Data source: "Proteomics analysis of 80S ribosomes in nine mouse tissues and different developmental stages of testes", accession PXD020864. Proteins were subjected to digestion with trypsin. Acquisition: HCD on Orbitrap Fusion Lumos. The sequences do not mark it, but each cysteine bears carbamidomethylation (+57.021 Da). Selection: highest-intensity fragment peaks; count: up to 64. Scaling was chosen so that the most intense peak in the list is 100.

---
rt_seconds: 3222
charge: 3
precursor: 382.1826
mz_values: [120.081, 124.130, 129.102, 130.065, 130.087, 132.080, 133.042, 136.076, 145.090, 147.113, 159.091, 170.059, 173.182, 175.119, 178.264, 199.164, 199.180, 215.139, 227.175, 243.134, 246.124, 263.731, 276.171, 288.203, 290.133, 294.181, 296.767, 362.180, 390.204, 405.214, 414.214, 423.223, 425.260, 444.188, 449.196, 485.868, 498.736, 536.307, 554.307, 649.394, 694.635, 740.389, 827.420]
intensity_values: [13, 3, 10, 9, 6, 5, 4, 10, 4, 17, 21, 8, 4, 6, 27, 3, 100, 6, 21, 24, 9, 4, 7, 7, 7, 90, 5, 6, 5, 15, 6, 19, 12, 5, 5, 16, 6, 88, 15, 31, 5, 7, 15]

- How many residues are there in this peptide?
  8 residues.

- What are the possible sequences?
  MWSWEHIR
Confidence: confident
Alternative assignments: none close

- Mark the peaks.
  175.119: y1, 288.203: y2, 425.260: y3, 554.307: y4, 740.389: y5, 827.420: y6, 414.214: y6^2, 362.180: y5-NH3^2, 405.214: y6-H2O^2, 498.736: y7-NH3^2, 290.133: a2, 159.091: W immonium

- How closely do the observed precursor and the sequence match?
  Calculated m/z: 382.1834; error: -2.1 ppm.